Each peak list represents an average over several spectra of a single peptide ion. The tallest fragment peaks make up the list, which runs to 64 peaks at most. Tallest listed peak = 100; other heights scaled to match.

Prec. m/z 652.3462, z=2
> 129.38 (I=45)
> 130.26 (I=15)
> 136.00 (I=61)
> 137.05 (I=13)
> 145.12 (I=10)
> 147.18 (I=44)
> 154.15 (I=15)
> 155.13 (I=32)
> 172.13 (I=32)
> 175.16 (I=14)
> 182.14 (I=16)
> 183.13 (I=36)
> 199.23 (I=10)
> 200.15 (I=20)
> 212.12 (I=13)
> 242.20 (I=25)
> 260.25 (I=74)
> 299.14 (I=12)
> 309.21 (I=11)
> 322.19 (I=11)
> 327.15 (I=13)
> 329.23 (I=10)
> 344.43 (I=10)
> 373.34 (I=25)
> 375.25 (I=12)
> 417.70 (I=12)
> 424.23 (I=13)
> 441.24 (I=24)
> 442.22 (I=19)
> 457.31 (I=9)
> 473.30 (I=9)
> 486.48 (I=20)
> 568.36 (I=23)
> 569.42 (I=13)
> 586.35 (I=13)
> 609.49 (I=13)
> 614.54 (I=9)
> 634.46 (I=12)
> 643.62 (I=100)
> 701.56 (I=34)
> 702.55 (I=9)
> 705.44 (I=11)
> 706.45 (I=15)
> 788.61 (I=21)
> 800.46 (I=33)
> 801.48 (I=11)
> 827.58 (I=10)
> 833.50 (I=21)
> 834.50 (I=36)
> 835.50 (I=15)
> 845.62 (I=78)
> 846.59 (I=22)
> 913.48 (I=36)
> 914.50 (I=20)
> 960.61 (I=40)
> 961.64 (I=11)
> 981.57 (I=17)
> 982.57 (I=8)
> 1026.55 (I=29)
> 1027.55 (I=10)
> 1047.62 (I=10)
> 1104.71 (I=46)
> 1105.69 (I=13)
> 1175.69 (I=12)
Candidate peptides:
* QAGSDGSSQLILK, probability 99%
Modifications: none | Elemental formula: C54H94N16O21
Annotated peaks:
mz,ion
643.62,parent-H2O^2+
845.62,y8
260.25,y2
1104.71,y11
147.18,y1
960.61,y9
183.13,b2-NH3
913.48,b10-H2O
701.56,y6
800.46,b9-H2O
172.13,a2
1026.55,b11-H2O
242.20,y2-H2O
373.34,y3
441.24,b5-H2O
846.59,y8 M+1
788.61,y7
200.15,b2
486.48,y4
182.14,b2-H2O
586.35,b7-NH3
1105.69,y11 M+1
327.15,b4-NH3
1175.69,y12
801.48,b9-H2O M+1
961.64,y9 M+1
827.58,y8-H2O
1047.62,y10
614.54,y5
702.55,y6 M+1

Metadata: The sample analysed here came from Zea mays. Fragmented using HCD. The fragment scans are low resolution (about ±0.5 m/z).